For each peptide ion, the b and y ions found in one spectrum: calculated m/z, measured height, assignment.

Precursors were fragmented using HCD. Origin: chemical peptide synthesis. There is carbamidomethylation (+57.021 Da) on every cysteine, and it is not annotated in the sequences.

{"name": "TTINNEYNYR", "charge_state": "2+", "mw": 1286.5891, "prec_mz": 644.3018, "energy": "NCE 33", "mzs": [203.103, 316.187, 338.182, 429.691, 430.230, 452.225, 486.712, 543.254, 544.273, 593.778, 615.289, 673.315, 744.331, 858.374, 972.417, 1085.501, 1113.485, 1186.549], "intensities": [425, 18, 157, 6, 23, 184, 19, 15, 8, 3, 471, 12, 243, 433, 999, 397, 3, 20], "assignment": ["b2", "b3", "y2", "y6^2", "b4", "y3", "y7^2", "y8^2", "b5", "y9^2", "y4", "b6", "y5", "y6", "y7", "y8", "b9", "y9"]}

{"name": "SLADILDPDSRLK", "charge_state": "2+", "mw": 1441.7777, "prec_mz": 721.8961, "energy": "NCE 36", "mzs": [147.113, 201.123, 260.197, 272.160, 358.208, 387.187, 415.722, 416.298, 500.271, 503.330, 528.806, 586.320, 618.357, 621.838, 715.410, 830.437, 943.521, 1056.605, 1171.632, 1242.669], "intensities": [15, 446, 8, 102, 35, 325, 8, 8, 53, 478, 6, 5, 20, 7, 999, 182, 210, 84, 75, 72], "assignment": ["y1", "b2", "y2", "b3", "y6^2", "b4", "y7^2", "y3", "b5", "y4", "y9^2", "y10^2", "y5", "y11^2", "y6", "y7", "y8", "y9", "y10", "y11"]}

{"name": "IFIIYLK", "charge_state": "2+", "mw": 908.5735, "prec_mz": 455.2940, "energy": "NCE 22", "mzs": [147.113, 260.197, 261.160, 325.218, 374.244, 398.752, 423.260, 487.328, 536.344, 649.428, 763.475, 796.497], "intensities": [21, 28, 410, 14, 42, 19, 66, 7, 180, 999, 2, 451], "assignment": ["y1", "y2", "b2", "y5^2", "b3", "y6^2", "y3", "b4", "y4", "y5", "b6", "y6"]}

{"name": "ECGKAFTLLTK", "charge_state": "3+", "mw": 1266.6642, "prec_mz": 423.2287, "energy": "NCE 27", "mzs": [147.113, 181.126, 237.668, 248.160, 288.192, 290.081, 361.245, 361.726, 461.292, 474.329, 489.803, 546.234, 569.818, 575.376, 693.302, 722.445, 793.482, 794.350, 907.434], "intensities": [429, 50, 96, 744, 83, 53, 999, 12, 61, 758, 459, 24, 293, 707, 12, 180, 284, 14, 22], "assignment": ["y1", "y3^2", "y4^2", "y2", "y5^2", "b2", "y3", "y6^2", "y8^2", "y4", "y9^2", "b5", "y10^2", "y5", "b6", "y6", "y7", "b7", "b8"]}

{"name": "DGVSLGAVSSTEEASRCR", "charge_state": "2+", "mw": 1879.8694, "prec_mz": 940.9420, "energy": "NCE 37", "mzs": [173.056, 175.119, 272.124, 335.150, 359.156, 591.762, 600.299, 641.296, 649.320, 676.815, 705.326, 761.868, 778.362, 805.384, 883.429, 1095.485, 1182.517, 1281.585, 1409.644], "intensities": [22, 106, 140, 55, 106, 26, 56, 51, 77, 54, 81, 83, 48, 143, 999, 23, 87, 19, 64], "assignment": ["b2", "y1", "b3", "y2", "b4", "y10^2", "b7", "y11^2", "y5", "y12^2", "y13^2", "y14^2", "y6", "y15^2", "y17^2", "y9", "y10", "y11", "y13"]}

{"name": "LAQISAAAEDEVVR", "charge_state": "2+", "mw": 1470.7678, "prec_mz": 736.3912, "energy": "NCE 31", "mzs": [175.119, 185.128, 274.187, 313.187, 373.256, 426.271, 444.725, 502.298, 513.303, 523.759, 580.301, 584.340, 617.325, 644.331, 655.377, 726.414, 746.368, 817.405, 888.442, 959.479, 1046.511, 1159.595, 1287.654, 1358.691], "intensities": [70, 152, 33, 835, 45, 74, 5, 111, 33, 6, 6, 26, 95, 8, 18, 10, 152, 378, 457, 372, 999, 341, 29, 14], "assignment": ["y1", "b2", "y2", "b3", "y3", "b4", "y8^2", "y4", "b5", "y10^2", "y11^2", "b6", "y5", "y12^2", "b7", "b8", "y6", "y7", "y8", "y9", "y10", "y11", "y12", "y13"]}

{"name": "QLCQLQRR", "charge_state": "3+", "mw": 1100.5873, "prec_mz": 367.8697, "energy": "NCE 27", "mzs": [175.119, 230.143, 286.685, 350.714, 430.730, 464.245, 487.272], "intensities": [420, 46, 140, 340, 999, 90, 136], "assignment": ["y1", "y3^2", "y4^2", "y5^2", "y6^2", "b7^2", "y7^2"]}

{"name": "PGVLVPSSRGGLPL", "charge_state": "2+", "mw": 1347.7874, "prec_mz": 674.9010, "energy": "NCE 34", "mzs": [132.102, 155.081, 229.155, 254.150, 342.239, 367.234, 442.253, 466.302, 504.285, 560.827, 563.355, 609.354, 612.383, 699.415, 786.447, 883.500, 893.520, 982.568, 1007.563, 1095.652, 1120.647, 1194.720, 1251.742], "intensities": [4, 217, 102, 518, 2, 437, 16, 89, 2, 2, 4, 2, 5, 8, 21, 999, 2, 180, 6, 113, 40, 14, 32], "assignment": ["y1", "b2", "y2", "b3", "y3", "b4", "y9^2", "b5", "b11^2", "b12^2", "b6", "b13^2", "y6", "y7", "y8", "y9", "b9", "y10", "b11", "y11", "b12", "y12", "y13"]}